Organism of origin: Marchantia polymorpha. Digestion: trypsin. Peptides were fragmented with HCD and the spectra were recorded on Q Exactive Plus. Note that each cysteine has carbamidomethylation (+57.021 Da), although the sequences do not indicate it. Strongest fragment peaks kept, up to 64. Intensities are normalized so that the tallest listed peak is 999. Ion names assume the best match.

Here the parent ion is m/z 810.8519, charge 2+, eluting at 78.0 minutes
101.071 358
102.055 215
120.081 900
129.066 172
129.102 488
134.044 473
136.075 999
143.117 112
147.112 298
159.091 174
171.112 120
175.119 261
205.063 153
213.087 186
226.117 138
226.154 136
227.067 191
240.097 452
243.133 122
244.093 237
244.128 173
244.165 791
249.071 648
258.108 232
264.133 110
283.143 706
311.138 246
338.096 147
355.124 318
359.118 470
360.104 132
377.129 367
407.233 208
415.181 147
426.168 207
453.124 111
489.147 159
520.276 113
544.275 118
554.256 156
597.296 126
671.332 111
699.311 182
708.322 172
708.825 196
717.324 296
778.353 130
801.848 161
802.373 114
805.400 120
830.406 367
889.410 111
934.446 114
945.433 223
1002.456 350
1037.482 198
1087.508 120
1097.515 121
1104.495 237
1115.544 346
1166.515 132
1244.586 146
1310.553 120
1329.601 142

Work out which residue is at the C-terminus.
It is aspartate (D).

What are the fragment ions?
{"134.044": "y1+", "249.071": "y2+", "377.129": "y3+", "311.138": "b2+", "426.168": "b3+", "554.256": "b4+", "717.324": "b5+", "830.406": "b6+", "945.433": "b7+", "1002.456": "b8+", "1115.544": "b9+", "1244.586": "b10+", "359.118": "y3-H2O+", "360.104": "y3-NH3+", "489.147": "y4-NH3+", "699.311": "b5-H2O+", "283.143": "a2+", "801.848": "prec-H2O++", "143.117": "int GL-CO", "171.112": "int GL", "240.097": "int EQ-H2O", "243.133": "int LE", "244.093": "int QD", "244.128": "int DK", "258.108": "int EQ", "415.181": "int DGLE", "520.276": "int DKYI", "101.071": "immonium Q", "102.055": "immonium E", "120.081": "immonium F", "136.075": "immonium Y"}

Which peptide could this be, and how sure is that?
1. FYDKYIDGLEQDD 90%

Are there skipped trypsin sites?
1 (after K4).

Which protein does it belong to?
Uncharacterized protein (AXG93_115s1880, A0A176W5Z5), residues 314 to 326.